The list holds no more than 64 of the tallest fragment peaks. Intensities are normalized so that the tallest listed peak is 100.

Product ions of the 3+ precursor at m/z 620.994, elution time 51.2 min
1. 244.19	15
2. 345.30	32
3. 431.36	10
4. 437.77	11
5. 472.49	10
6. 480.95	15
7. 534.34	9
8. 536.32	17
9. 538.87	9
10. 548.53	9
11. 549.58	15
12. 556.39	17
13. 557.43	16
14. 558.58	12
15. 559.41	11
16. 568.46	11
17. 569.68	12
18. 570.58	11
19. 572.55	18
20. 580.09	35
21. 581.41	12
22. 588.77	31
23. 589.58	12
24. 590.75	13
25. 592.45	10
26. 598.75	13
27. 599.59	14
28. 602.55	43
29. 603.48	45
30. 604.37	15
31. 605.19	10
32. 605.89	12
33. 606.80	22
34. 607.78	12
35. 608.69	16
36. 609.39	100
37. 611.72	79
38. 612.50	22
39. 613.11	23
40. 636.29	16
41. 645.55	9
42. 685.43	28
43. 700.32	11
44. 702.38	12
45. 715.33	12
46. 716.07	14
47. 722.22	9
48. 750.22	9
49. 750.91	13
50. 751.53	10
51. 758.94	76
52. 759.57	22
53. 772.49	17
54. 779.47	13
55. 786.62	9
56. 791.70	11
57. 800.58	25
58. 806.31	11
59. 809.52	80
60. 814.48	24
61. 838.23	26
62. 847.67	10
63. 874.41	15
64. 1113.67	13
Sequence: TPVAYVNESQSINLTPK (confidence 0.90)
PTMs: none; Formula: C82H133N21O28; Calculated mass: 1859.9629 Da; Share of listed intensity explained: 29%; Bond coverage: 7 of 16; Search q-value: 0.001; Protein match: Membrane protein (BatF92_02180, A0A0P0F000); Position in protein: 147-163; Neutral mass: 1859.960 Da
Ions assigned: 809.52 (b15++) | 758.94 (b14++) | 580.09 (b11-H2O++) | 345.30 (y3) | 588.77 (b11++) | 685.43 (y6) | 572.55 (y5) | 772.49 (y7) | 244.19 (y2) | 874.41 (b8) | 702.38 (b13++) | 437.77 (b8++) | 645.55 (b12++)

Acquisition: The origin of the sample is Bacteroides thetaiotaomicron. Sample conditions: strain: 3731. Protein digestion was performed with trypsin. Recorded with CID fragmentation (instrument: LTQ Orbitrap Classic). Expect fragment mass errors of up to 0.5 m/z.